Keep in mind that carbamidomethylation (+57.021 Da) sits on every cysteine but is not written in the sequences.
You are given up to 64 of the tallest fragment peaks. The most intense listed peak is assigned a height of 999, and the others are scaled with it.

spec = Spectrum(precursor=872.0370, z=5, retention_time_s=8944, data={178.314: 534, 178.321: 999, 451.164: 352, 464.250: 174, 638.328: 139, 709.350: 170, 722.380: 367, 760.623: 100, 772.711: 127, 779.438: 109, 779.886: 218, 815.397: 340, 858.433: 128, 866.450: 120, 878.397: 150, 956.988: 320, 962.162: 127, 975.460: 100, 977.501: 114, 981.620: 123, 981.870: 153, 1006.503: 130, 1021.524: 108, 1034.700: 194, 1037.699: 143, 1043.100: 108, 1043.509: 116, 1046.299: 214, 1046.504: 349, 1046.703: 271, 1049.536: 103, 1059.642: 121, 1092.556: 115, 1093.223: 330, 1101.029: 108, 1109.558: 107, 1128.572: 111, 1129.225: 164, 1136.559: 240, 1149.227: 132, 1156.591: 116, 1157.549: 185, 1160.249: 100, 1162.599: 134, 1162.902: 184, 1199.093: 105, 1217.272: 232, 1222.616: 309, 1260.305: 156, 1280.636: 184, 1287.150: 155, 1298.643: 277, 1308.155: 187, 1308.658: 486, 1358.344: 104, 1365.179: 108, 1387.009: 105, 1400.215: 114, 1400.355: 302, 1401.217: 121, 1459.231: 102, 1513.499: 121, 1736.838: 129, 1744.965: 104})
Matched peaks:
878.397  y7
956.988  y17 2+
638.328  y17 3+
1162.599  y21 2+
1021.524  y27 3+
975.460  z8
779.886  z13 2+
815.397  z14 2+ +A
1298.643  z36 3+
1160.249  b33 3+
464.250  c4
709.350  c7 +SAS
1308.155  c25 2+
1400.215  c27 2+ +IA
1260.305  c36 3+
1400.355  c39 3+ +YEQ
1308.658  c25 2+ iso1
First choice: LADFSASTAAMDLYKDNFAVLAQPGIAKPQTELPADYEQR 0.90
Modified residues: none
Precursor mass error: +1.5 ppm
Explained intensity: 28%
Observed mass: 4355.149 Da
Order not shown by the fragments: L1-F4, S5-S7, T8-L13, Y14-A19, V20-Q23, P24-G25, K28-E32, P34-D36, Y37-Q39

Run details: The sample: organism: Homo sapiens; method: Orbitrap Fusion Lumos, trypsin digest, EThcD. Digestion: trypsin. Method used for fragmentation: EThcD.